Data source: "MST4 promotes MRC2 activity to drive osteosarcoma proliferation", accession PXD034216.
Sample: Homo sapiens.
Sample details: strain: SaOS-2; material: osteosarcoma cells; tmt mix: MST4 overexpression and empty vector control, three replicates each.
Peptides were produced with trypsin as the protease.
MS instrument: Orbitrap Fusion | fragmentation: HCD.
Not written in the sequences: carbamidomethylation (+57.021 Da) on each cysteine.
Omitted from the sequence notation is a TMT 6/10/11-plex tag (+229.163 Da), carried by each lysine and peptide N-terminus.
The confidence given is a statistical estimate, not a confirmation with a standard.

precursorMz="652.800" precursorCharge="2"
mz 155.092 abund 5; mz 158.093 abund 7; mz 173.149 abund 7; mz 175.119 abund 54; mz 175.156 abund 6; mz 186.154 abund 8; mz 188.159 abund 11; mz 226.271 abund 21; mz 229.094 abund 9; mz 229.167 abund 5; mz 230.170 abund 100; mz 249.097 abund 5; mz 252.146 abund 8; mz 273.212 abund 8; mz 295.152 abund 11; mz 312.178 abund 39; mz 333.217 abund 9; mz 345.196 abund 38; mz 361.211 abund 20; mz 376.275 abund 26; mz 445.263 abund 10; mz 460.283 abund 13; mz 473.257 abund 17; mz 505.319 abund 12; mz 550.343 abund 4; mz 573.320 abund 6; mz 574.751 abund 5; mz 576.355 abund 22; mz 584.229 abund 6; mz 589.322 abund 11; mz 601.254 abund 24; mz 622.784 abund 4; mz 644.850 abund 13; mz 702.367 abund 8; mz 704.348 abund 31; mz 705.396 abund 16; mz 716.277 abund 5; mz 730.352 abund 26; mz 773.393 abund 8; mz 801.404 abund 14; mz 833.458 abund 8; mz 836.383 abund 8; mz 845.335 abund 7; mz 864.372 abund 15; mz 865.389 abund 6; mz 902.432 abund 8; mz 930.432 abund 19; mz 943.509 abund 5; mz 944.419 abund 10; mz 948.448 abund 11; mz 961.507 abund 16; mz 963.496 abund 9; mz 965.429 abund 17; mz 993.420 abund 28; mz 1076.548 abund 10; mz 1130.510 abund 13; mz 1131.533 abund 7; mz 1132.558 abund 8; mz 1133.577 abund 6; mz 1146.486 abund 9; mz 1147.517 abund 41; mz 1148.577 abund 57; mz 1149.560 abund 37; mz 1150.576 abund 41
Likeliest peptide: MVEDCEHR
Probability correct: 99%
Share of listed intensity explained: 38%
Protein match: Golgi apparatus protein 1 (GLG1, Q92896)
Protein positions: 538-545
Organism: Homo sapiens
Peaks accounted for:
230.17: whole tag
175.12: y1
312.18: y2
704.35: b4
993.42: b6
601.25: y4
361.21: b1
965.43: a6
864.37: b5
460.28: b2
295.15: y2-NH3
589.32: b3
333.22: a1
836.38: a5
158.09: y1-NH3
584.23: y4-NH3
716.28: y5